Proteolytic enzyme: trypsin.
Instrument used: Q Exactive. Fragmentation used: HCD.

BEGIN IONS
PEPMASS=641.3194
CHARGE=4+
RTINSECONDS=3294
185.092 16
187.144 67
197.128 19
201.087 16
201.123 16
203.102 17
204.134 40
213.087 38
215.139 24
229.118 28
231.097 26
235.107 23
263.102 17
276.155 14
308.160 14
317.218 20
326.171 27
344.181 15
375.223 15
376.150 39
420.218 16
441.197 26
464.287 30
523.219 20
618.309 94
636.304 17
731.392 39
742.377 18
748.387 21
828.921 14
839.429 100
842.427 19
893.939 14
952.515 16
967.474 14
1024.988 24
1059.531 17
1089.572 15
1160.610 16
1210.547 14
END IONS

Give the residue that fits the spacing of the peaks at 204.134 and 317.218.
The match is leucine or isoleucine (L/I): gap 113.084, residue mass 113.084.

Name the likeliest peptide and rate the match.
1) AVETIDFMTAHWAHLPYDFLGK (prob. 99%)

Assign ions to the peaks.
y2 204.134 | y3 317.218 | int(ETI-H2O) 326.171 | int(ETI) 344.181 | int(PYD) 376.150 | y7++ 420.218 | y4 464.287 | int(PYDF) 523.219 | int(PYDFL) 636.304 | y6 742.377 | y7 839.429 | y15++ 893.939 | y8 952.515 | y16++ 967.474 | y17++ 1024.988 | y9 1089.572 | y10 1160.610

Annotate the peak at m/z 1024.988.
Assignment for m/z 1024.988: y17++, i.e. the last 17 residues (DFMTAHWAHLPYDFLGK), charge 2+.